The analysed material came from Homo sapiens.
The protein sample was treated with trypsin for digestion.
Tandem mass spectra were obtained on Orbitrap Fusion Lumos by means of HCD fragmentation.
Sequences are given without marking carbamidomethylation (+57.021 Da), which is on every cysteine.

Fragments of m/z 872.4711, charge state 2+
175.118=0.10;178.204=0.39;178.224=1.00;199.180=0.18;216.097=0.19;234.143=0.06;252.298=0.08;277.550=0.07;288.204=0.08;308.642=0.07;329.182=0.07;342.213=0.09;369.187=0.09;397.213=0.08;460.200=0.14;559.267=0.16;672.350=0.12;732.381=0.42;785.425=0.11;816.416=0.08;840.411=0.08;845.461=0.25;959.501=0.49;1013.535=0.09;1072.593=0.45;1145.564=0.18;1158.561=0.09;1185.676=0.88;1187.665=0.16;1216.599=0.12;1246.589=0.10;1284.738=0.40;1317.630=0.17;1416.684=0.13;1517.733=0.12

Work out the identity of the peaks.
175.118 = y1, 288.204 = y2, 342.213 = internal-K(gg)V, 460.200 = b3, 559.267 = b4, 672.350 = b5, 732.381 = y6, 785.425 = b6, 845.461 = y7, 959.501 = y8, 1072.593 = y9, 1185.676 = y10, 1284.738 = y11

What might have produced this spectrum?
1) GCK(gg)VLLNIGQQMLR, confident